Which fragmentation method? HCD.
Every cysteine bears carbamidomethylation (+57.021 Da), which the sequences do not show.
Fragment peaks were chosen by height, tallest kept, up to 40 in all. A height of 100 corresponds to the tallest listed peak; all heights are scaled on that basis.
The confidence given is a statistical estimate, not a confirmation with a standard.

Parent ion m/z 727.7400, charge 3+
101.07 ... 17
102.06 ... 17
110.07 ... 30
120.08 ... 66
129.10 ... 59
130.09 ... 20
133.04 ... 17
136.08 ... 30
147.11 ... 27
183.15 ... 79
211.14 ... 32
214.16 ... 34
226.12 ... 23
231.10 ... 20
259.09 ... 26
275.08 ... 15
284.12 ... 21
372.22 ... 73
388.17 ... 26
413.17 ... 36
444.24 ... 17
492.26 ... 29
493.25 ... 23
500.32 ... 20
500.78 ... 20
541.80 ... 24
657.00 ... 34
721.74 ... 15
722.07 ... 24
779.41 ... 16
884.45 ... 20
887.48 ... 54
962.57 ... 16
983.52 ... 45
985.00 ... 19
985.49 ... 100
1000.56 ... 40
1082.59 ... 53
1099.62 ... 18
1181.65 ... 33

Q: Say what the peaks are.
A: 147.11 y1; 372.22 y3; 500.32 y4; 887.48 y7; 444.24 y7++; 1000.56 y8; 500.78 y8++; 1099.62 y9; 259.09 b2; 884.45 b7; 983.52 b8; 492.26 b8++; 1082.59 b9; 541.80 b9++; 1181.65 b10; 129.10 y1-H2O; 130.09 y1-NH3; 102.06 a1; 231.10 a2; 721.74 precursor-H2O+++; 722.07 precursor-NH3+++; 226.12 internal PQ; 275.08 internal CN; 388.17 internal LCN; 101.07 Imm-Q; 133.04 Imm-C(cam)

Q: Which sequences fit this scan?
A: EELQDRLVVVLCNLKPQK
Estimated confidence: almost certain

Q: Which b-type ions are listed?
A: b2, b7, b8, b9 and b10.

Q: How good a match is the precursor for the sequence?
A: Theoretical m/z 727.7402; mass error -0.3 ppm.

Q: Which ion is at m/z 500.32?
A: m/z 500.32 is labelled y4, which refers to the last 4 residues (KPQK), charge 1+.